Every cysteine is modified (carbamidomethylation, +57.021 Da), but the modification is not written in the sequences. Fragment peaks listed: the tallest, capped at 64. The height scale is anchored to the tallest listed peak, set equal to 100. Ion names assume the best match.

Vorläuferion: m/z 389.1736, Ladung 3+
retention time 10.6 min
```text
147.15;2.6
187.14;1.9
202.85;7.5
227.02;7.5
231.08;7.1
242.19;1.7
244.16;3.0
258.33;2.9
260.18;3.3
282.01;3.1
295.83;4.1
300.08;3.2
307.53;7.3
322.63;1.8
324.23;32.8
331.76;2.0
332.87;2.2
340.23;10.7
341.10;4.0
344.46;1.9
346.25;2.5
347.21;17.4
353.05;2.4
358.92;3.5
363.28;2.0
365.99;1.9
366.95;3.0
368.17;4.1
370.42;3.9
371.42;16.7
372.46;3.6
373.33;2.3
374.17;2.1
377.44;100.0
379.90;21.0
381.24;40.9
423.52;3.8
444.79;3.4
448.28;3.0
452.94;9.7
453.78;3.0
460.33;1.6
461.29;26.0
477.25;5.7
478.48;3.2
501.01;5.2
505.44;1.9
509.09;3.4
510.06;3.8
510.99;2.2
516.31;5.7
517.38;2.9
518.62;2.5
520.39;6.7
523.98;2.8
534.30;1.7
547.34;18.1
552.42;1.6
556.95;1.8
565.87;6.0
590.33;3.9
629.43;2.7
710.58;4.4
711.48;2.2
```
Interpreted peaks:
m/z 147.15: y1
m/z 324.23: y5++
m/z 340.23: y8-H2O+++
m/z 381.24: y6++
m/z 461.29: y7++
m/z 590.33: y4
Suggested sequence: EDCNGWTRK
Assignment confidence: very strong, 99%
Calculated monoisotopic mass: 1164.4982 Da
Matched intensity: 25%
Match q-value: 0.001
Source protein: Uncharacterized protein YdjO (ydjO, O34759)
Protein positions: 25-33

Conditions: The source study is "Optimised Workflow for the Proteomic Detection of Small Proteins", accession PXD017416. Sample species: Bacillus subtilis subsp. subtilis str. 168. Sample conditions: strain: 168 trp+; material: cells (intracellular proteins); extract: Lys-C digest; method: LTQ Orbitrap Elite, CID. Peptide fragmentation: CID. Fragment masses are of low resolution, good to about 0.5 m/z.